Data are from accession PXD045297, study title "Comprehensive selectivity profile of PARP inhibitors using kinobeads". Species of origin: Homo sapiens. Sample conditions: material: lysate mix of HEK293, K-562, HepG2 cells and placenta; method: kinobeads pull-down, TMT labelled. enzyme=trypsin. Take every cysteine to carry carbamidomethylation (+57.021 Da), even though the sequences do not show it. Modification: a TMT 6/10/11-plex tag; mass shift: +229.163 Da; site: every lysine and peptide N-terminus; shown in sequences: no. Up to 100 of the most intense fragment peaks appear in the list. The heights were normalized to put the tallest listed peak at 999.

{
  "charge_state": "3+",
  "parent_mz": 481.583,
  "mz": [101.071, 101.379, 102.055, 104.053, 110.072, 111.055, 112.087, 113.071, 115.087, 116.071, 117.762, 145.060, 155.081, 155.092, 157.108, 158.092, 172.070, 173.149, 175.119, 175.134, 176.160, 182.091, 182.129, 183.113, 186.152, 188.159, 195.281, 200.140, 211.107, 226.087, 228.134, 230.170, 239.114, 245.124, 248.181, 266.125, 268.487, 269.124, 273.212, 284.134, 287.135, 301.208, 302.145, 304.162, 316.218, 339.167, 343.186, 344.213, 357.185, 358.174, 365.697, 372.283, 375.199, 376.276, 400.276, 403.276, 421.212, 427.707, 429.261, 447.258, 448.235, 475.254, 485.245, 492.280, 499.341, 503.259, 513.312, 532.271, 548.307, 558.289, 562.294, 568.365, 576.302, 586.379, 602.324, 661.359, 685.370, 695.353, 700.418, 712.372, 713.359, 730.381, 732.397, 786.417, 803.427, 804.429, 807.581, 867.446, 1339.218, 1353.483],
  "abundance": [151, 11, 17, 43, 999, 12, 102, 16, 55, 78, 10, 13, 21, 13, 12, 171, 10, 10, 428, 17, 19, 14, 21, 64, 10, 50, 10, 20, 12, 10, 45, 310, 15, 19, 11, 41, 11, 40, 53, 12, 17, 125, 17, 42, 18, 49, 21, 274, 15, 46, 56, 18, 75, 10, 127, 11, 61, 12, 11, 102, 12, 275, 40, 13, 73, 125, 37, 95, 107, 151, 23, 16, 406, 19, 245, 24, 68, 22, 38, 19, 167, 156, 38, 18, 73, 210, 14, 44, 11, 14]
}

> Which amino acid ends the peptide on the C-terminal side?
R, arginine.

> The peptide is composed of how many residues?
10 amino acid residues.

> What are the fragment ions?
101.071 [Imm-Q], 102.055 [Imm-E], 104.053 [Imm-M], 110.072 [Imm-H], 112.087 [Imm-R-NH3], 157.108 [y1-H2O], 158.092 [y1-NH3], 175.119 [y1], 200.140 [internal QV-CO], 228.134 [internal QV], 230.170 [tag ion], 239.114 [internal TH], 266.125 [internal HQ], 287.135 [y2-NH3], 304.162 [y2], 316.218 [a1], 344.213 [b1], 357.185 [b4²⁺], 358.174 [y3-NH3], 365.697 [y6²⁺], 375.199 [y3], 421.212 [b5²⁺], 447.258 [a2], 475.254 [b2], 485.245 [y4-H2O], 503.259 [y4], 548.307 [a3], 558.289 [b3-H2O], 576.302 [b3], 602.324 [y5], 685.370 [a4], 695.353 [b4-H2O], 712.372 [y6-H2O], 713.359 [b4], 730.381 [y6], 867.446 [y7]

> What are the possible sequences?
NMTHQVQAER (almost certain, 99%)

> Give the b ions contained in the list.
b1, b2, b3, b4 and b5.

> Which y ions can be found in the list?
y1, y2, y3, y4, y5, y6 and y7.

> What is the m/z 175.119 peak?
The signal at m/z 175.119 corresponds to y1, namely the last residue (R), charge 1+.